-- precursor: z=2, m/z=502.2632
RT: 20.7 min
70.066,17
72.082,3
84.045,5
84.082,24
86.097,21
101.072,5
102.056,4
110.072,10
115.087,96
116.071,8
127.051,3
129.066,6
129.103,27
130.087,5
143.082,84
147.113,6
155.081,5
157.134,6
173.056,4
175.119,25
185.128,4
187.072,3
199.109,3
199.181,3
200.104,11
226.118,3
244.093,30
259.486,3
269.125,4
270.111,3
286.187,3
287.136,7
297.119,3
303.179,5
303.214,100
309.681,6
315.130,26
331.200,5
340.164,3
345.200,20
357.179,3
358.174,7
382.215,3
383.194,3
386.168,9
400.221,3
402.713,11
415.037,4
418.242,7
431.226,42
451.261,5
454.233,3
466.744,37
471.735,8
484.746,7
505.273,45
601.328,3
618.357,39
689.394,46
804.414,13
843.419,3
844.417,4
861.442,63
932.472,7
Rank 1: AAGDALSDKR - near certain, 99%
Chemical formula: C40H70N14O16 | Monoisotopic mass: 1002.5094 Da | Error: +2.4 ppm | Matched intensity: 84% | Bond coverage: 9 of 9 | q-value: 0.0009 | Order taken from the database: none
Assigned peaks:
m/z 175.119: y1
m/z 303.214: y2
m/z 418.242: y3
m/z 505.273: y4
m/z 618.357: y5
m/z 309.681: y5++
m/z 689.394: y6
m/z 345.200: y6++
m/z 804.414: y7
m/z 402.713: y7++
m/z 861.442: y8
m/z 431.226: y8++
m/z 932.472: y9
m/z 466.744: y9++
m/z 143.082: b2
m/z 200.104: b3
m/z 315.130: b4
m/z 386.168: b5
m/z 286.187: y2-NH3
m/z 601.328: y5-NH3
m/z 844.417: y8-NH3
m/z 297.119: b4-H2O
m/z 115.087: a2
m/z 287.136: a4
m/z 358.174: a5
m/z 101.072: AG-CO internal
m/z 129.066: AG internal
m/z 157.134: AL-CO internal
m/z 173.056: GD internal
m/z 185.128: AL internal
m/z 187.072: DA internal
m/z 244.093: AGD internal
m/z 357.179: GDAL internal
m/z 84.082: imm. K-NH3
m/z 86.097: imm. L/I

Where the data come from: The study develops a proteomic LC-MS/MS workflow and a database of species-specific peptides to identify beef, pork, chicken, lamb and other species in raw, processed and cooked meat products for fraud detection. Only one run, a meat mixture, is in this dataset. The sample: extract: ammonium bicarbonate protein extract, tryptic digest. The protein sample was treated with trypsin for digestion. Measured on Q Exactive (HCD).